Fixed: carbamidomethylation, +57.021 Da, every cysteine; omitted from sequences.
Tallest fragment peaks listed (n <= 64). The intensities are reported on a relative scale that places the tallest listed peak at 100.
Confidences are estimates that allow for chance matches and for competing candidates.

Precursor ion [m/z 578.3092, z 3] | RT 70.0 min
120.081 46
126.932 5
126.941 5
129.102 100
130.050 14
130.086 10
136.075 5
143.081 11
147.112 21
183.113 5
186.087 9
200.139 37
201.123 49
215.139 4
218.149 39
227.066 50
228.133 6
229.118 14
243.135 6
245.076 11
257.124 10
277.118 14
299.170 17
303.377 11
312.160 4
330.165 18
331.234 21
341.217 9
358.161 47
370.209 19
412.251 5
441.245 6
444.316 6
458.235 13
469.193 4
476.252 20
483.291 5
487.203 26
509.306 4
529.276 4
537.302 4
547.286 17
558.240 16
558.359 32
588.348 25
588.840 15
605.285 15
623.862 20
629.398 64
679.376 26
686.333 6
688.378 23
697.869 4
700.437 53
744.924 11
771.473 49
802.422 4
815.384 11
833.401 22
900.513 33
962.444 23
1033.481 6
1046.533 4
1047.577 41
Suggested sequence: [Acetyl]-SDLEAKFEAAANLIAK
Conf.: almost certain, 99%
Next best: none
PTMs: acetylation on the N-terminus
Precursor mass error: +0.8 ppm
Share of listed intensity explained: 90%
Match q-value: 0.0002
Observed mass: 1731.906 Da
Residues whose order the peaks leave open: none
Peak assignments:
120.081 46 Imm-F
126.932 5 ?
126.941 5 ?
129.102 100 y1-18
130.050 14 b1
130.086 10 y1-17
136.075 5 ?
143.081 11 int AA
147.112 21 y1
183.113 5 ?
186.087 9 int AN
200.139 37 y2-18
201.123 49 y2-17
215.139 4 int LE-28
218.149 39 y2
227.066 50 b2-18
228.133 6 int NL
229.118 14 int DL
243.135 6 int LE
245.076 11 b2
257.124 10 int AAN
277.118 14 int FE
299.170 17 int ANL
303.377 11 ?
312.160 4 ?
330.165 18 a3
331.234 21 y3
341.217 9 int NLI
358.161 47 b3
370.209 19 int AANL
412.251 5 int ANLI
441.245 6 ?
444.316 6 y4
458.235 13 ?
469.193 4 b4-18
476.252 20 int EAKF
483.291 5 ?
487.203 26 b4
509.306 4 ?
529.276 4 ?
537.302 4 ?
547.286 17 ?
558.240 16 b5
558.359 32 y5
588.348 25 y11^2
588.840 15 ?
605.285 15 ?
623.862 20 y12^2
629.398 64 y6
679.376 26 y13-18^2
686.333 6 b6
688.378 23 y13^2
697.869 4 ?
700.437 53 y7
744.924 11 y14^2
771.473 49 y8
802.422 4 ?
815.384 11 b7-18
833.401 22 b7
900.513 33 y9
962.444 23 b8
1033.481 6 b9
1046.533 4 ?
1047.577 41 y10

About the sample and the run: Proteins were digested with trypsin. Fragmented by HCD.